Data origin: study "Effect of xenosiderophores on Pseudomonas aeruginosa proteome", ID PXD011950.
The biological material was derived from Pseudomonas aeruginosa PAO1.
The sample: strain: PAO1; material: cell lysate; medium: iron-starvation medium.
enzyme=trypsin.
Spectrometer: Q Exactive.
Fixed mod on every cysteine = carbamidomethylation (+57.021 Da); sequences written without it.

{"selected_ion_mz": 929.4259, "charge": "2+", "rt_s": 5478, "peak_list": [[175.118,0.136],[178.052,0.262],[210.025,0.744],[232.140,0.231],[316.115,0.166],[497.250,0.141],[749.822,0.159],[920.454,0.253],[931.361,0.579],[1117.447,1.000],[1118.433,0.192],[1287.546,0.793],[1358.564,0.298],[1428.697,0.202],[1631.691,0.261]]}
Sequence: ILDGTAGLWCCNAGHGR [very strong, 99%]
Modified residues: only the fixed ones
Calculated monoisotopic mass: 1856.8410 Da
Precursor error: -2.0 ppm
Bond coverage: 8 of 16
From protein: Probable pyridoxal-dependent aminotransferase (PA5313, Q9HTP1)
Protein positions: 48-64
Matched peaks:
175.118  y1
232.140  y2
497.250  y5
931.361  y8
1117.447  y9
1287.546  y11
1358.564  y12
1631.691  y15
749.822  y14-H2O²⁺